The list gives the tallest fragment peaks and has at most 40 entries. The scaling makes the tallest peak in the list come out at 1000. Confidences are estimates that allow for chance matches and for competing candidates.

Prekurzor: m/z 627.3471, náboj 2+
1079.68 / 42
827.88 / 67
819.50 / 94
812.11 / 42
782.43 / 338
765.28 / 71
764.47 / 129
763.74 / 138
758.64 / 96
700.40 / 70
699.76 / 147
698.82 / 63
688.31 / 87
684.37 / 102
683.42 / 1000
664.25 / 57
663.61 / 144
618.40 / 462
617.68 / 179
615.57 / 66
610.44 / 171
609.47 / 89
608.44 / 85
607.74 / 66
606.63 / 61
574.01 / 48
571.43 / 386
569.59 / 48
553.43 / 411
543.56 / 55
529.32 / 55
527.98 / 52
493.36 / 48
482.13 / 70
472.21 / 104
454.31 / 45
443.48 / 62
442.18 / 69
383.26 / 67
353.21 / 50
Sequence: AETGLVGPSPAVR [0.90]
PTMs: none; Chemical formula: C54H92N16O18; Calculated monoisotopic mass: 1252.6776 Da; Matched intensity: 56%; Backbone bonds with an ion: 5 of 12; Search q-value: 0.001; Neutral mass: 1252.680 Da; Residues the ladder does not order: A1-L5, G7-P8, P10-V12
Assignments: 442.18 y4, 529.32 y5, 683.42 y7, 782.43 y8, 472.21 b5, 571.43 b6, 1079.68 b12, 608.44 y6-H2O, 764.47 y8-H2O, 454.31 b5-H2O, 610.44 b7-H2O, 618.40 precursor-H2O²⁺, 684.37 y7+i, 765.28 y8-H2O+i

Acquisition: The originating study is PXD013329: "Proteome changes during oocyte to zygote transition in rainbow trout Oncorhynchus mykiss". The sample was prepared from Oncorhynchus mykiss. Sample conditions: material: egg; extract: 1% SDS lysate, in-gel trypsin digest. For digestion, trypsin was used. Acquired on LTQ Orbitrap Elite with CID. Expect fragment mass errors of up to 0.5 m/z.